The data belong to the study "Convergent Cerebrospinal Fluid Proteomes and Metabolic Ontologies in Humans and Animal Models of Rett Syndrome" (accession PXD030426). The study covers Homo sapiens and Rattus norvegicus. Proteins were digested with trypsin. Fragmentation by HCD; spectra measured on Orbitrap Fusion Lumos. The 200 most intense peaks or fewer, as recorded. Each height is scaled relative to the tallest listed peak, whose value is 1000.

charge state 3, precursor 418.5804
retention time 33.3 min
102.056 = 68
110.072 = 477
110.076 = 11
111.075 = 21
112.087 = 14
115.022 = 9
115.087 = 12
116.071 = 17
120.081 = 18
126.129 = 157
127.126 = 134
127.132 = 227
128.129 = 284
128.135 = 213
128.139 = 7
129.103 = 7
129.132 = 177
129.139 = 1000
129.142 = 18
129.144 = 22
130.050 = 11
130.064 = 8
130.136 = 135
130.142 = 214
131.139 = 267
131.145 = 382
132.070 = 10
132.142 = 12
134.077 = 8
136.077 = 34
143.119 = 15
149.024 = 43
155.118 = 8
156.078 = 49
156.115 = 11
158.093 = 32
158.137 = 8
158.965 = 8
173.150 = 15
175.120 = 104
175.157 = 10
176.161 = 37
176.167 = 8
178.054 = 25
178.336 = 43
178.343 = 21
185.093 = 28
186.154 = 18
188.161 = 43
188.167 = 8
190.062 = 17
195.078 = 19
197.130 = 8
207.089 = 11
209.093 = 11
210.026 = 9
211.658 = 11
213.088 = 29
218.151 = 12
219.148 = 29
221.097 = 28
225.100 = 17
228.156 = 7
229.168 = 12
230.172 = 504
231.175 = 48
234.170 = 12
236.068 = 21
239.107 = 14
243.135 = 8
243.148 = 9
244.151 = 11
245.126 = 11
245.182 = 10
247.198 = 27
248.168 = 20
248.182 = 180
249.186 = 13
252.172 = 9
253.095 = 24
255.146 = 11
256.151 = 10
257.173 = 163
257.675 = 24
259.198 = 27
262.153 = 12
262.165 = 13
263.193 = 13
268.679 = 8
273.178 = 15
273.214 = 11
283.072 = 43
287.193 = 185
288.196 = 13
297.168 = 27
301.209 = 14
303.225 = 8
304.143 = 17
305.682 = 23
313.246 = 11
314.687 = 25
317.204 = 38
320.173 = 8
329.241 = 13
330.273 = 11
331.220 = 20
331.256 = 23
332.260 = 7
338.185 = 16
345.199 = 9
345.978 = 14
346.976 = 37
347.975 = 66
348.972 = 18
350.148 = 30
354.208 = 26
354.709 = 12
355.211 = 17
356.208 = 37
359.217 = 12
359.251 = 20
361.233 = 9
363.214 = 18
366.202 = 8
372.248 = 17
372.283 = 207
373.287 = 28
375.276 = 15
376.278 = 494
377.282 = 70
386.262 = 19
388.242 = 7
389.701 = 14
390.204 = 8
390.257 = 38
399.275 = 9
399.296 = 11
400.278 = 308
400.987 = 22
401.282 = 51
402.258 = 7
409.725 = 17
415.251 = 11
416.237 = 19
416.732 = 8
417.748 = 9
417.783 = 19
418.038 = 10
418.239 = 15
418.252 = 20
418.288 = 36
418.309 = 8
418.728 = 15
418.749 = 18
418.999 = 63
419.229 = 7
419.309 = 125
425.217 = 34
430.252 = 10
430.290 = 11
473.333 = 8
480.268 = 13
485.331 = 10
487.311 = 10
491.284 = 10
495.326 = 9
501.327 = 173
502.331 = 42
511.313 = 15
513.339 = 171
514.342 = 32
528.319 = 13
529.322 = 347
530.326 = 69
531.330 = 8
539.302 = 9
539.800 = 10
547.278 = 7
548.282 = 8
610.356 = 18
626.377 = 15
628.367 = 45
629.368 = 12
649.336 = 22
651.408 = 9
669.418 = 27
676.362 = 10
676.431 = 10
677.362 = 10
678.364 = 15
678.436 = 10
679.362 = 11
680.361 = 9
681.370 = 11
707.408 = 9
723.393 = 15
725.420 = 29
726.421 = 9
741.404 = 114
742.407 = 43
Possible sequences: {"[TMT6plex]-GLEPDHK[TMT6plex]": "98%"}
Chemical formula: C50[13C]8H94N12[15N]2O16
Backbone bonds with an ion: 6 of 6
Order not shown by the fragments: none
Peak assignments:
y1	376.278
y2	513.339
y2++	257.173
y3	628.367
y3++	314.687
y4	725.420
y4++	363.214
b1	287.193
b2	400.278
b3	529.322
b4	626.377
b5	741.404
y1-NH3	359.251
y2-H2O	495.326
y3-H2O	610.356
y3-H2O++	305.682
y4-H2O	707.408
y4-H2O++	354.208
b3-H2O	511.313
b5-H2O	723.393
a1	259.198
a2	372.283
a3	501.327
int. PD-CO	185.093
int. PD	213.088
int. DH-CO	225.100
int. LE	243.135
int. DH	253.095
int. PDH	350.148
E immonium	102.056
H immonium	110.072
intact tag	230.172
reporter	126.129
reporter	127.126
reporter	127.132
reporter	128.129
reporter	128.135
reporter	128.139
reporter	129.132
reporter	129.139
reporter	129.142
reporter	129.144
reporter	130.136
reporter	130.142
reporter	131.139
reporter	131.145
H immonium isotope	111.075
reporter isotope	132.142
intact tag isotope	231.175
y2++ isotope	257.675
b1 isotope	288.196
y4-H2O++ isotope	354.709
a2 isotope	373.287
y1 isotope	377.282
b2 isotope	401.282
a3 isotope	502.331
y2 isotope	514.342
b3 isotope	530.326
b3 2nd isotope	531.330
y3 isotope	629.368
y4 isotope	726.421
b5 isotope	742.407